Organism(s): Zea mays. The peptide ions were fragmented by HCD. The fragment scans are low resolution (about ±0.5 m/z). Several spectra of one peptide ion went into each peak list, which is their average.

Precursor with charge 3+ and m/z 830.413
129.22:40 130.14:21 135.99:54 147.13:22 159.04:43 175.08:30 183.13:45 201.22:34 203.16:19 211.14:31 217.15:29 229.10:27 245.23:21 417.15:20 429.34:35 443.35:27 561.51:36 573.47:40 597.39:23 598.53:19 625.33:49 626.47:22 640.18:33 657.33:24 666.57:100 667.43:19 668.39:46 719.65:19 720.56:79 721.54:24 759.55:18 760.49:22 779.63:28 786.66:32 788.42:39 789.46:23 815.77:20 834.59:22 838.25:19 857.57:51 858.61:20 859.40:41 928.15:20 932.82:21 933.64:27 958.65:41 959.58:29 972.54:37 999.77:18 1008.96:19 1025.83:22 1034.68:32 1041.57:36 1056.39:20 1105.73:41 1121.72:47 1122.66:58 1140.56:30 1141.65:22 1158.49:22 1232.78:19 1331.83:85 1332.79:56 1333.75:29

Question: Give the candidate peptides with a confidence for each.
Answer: DDWAHYALSVPLYTHFTSPLR
Confidence: very strong, 99%

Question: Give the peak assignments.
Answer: imm. Y (135.99), imm. W (159.04), y1 (175.08), a2 (203.16), b3 (417.15), y7++ (429.34), y9++ (561.51), y5 (573.47), a5 (597.39), b5 (625.33), b5 iso1 (626.47), y11++ (666.57), y17+++ (668.39), y6 (720.56), y6 iso1 (721.54), y13++ (759.55), b6 (788.42), b6 iso1 (789.46), y7 (857.57), y7 iso1 (858.61), b7 (859.40), y8 (958.65), y8 iso1 (959.58), b8 (972.54), b9-H2O (1041.57), y9 (1121.72), b20++ or b10 (1158.49), y11 (1331.83), y11 iso1 (1332.79)

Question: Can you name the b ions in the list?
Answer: b3, b5, b6, b7 and b8.

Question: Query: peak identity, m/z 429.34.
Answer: The peak at m/z 429.34 comes from y7++, that is, the last 7 residues (HFTSPLR), charge 2+.

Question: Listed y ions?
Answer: y1, y5, y6, y7, y8, y9, y11, y13 and y17.

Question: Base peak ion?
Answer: The ion y11++ gives the peak at m/z 666.57; it corresponds to the last 11 residues (PLYTHFTSPLR), charge 2+.